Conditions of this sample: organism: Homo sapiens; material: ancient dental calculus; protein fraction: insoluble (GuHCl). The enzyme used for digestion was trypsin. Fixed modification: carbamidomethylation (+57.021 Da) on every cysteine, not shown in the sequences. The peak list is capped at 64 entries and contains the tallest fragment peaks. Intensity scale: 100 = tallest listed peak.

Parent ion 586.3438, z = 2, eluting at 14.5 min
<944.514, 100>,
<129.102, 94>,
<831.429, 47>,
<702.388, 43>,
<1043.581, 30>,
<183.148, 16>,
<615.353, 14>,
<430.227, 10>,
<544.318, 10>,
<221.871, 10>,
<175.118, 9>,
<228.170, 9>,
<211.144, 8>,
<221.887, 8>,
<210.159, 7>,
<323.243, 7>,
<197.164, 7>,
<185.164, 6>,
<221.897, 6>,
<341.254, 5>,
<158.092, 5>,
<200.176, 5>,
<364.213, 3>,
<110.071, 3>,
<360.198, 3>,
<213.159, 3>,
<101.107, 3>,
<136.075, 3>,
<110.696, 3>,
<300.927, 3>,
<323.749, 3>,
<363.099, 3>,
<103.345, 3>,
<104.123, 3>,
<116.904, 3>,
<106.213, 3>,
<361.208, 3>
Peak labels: 175.12: y1 +R, 360.20: y3 +NA, 544.32: y5 +IA, 615.35: y6 +A, 702.39: y7 +S, 831.43: y8 +E, 944.51: y9 +I, 1043.58: y10 +V, 228.17: b2 +KV, 341.25: b3 +I, 158.09: y1-17, 210.16: b2-18, 211.14: b2-17, 323.24: b3-18, 101.11: a1, 200.18: a2, 185.16: internal VI-28, 213.16: internal VI
Sequence: KVIESAIANAR
Estimated probability: 0.50
Lower-ranked matches: KVLESAIANAR (0.50)
Neutral mass: 1170.673 Da